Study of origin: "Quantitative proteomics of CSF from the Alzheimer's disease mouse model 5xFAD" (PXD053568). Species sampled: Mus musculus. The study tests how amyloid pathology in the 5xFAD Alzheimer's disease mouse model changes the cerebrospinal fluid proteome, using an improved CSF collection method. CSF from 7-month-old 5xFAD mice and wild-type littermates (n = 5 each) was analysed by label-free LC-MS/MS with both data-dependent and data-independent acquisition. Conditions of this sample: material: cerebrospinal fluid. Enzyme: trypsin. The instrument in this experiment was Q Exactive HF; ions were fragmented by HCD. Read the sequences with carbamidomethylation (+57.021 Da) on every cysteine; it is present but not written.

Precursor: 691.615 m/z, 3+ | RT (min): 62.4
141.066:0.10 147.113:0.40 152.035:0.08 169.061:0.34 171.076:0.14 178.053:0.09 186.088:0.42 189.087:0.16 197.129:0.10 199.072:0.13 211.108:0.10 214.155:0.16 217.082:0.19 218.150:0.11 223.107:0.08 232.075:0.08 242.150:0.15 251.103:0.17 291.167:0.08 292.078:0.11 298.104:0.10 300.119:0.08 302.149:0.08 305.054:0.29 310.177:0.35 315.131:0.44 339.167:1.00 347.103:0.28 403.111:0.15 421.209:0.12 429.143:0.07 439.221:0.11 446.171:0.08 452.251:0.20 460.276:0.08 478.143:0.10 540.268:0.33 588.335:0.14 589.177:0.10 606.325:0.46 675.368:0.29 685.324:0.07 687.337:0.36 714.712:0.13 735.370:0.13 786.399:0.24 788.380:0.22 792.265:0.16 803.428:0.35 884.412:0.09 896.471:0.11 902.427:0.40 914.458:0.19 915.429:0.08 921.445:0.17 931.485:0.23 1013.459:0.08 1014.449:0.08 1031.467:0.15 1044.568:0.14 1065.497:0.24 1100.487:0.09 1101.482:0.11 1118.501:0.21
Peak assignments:
y1	147.11
y2	310.18
y3	439.22
y4	540.27
y5	687.34
y6	788.38
y7	902.43
y8	1031.47
y9	1118.50
b2	186.09
b3	315.13
b4	446.17
b7	792.27
y3-H2O	421.21
y3-H2O++	211.11
y7-H2O	884.41
y8-H2O	1013.46
y8-NH3	1014.45
y9-H2O	1100.49
y9-NH3	1101.48
b2-NH3	169.06
b3-NH3	298.10
b4-NH3	429.14
b5-NH3	589.18
internal SE-H2O	199.07
internal SE	217.08
internal YS-CO	223.11
internal CA	232.08
internal YS	251.10
internal MC	292.08
internal CAD	347.10
internal MCAD	478.14
Shortlist:
* GQEMCADYSENTFTEYK (very strong, 99%)
PTMs: only the fixed ones
Theoretical neutral mass: 2071.8139 Da
Intensity explained: 50%
Cleavages seen: 13 of 16
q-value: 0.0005
Source protein: Vitamin D-binding protein (Gc, P21614)
Location: 403-419
Taxon: Mus musculus
Residues whose order the peaks leave open: G1-Q2, C5-D7
Apparently also in the isolation window: TSEGSWEPFASGK [z=2] - b2 189.09, y3 291.17, y6 606.33, y7 735.37, y8 921.45, y10 1065.50